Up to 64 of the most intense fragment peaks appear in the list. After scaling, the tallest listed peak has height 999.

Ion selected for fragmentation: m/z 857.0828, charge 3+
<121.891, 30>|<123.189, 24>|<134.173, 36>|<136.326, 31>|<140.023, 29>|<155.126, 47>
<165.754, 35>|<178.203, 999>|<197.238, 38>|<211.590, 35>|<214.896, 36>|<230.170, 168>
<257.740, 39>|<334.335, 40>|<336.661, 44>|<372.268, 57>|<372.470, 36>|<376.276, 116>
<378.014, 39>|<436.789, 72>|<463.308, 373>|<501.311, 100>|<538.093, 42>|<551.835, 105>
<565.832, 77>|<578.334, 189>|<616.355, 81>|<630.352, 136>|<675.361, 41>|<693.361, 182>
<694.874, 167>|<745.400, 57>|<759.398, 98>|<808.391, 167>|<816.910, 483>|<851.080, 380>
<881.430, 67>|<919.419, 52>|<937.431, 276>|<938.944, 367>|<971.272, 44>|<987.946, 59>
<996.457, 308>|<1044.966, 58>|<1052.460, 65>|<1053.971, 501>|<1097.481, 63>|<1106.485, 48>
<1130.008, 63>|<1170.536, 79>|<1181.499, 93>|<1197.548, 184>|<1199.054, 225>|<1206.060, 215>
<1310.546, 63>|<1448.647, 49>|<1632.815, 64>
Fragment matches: y1 +K(+229.16) (376.276) | y2 +S (463.308) | y3 +D (578.334) | y4 +D (693.361) | y5 +D (808.391) | y6 +E (937.431) | y7 +D (1052.460) | y8 +E (1181.499) | y9 +E (1310.546) | b2++ +(+229.16)-RK(+229.16) (372.268) | b3++ +E (436.789) | b4++ +E (501.311) | b5++ +E (565.832) | b6++ +E (630.352) | b7++ +E (694.874) | b8++ +E (759.398) | b9 +D (1632.815) | b9++ (816.910) | b10++ +E (881.430) | b11++ +D (938.944) | b12++ +D (996.457) | b13++ +D (1053.971) | b14++ +S (1097.481) | y6-H2O (919.419) | b12-NH3++ (987.946) | b13-H2O++ (1044.966) | precursor-H2O+++ (851.080) | intact tag (230.170)
Assignment: (+229.16)-RK(+229.16)EEEEEEDEDDDSK(+229.16) (prob. 0.99)
Chemical formula: C96[13C]12H172N23[15N]3O45
Calculated monoisotopic mass: 2568.2283 Da
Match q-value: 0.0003
Source protein: Chromodomain-helicase-DNA-binding protein 4 (Chd4, Q6PDQ2)
Protein positions: 125-139
Residues the ladder does not order: R1-K2

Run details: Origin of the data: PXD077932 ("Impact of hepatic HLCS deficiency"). The sample comes from Mus musculus. The sample: run type: fraction series; material: liver; genotype: Hlcs floxed; time: 24 h fasted; tmt mix: eGFP-injected control and iCre-injected Hlcs liver knockout; fraction: 8. Digested with trypsin. Spectra from Orbitrap Fusion Lumos, fragmentation method HCD.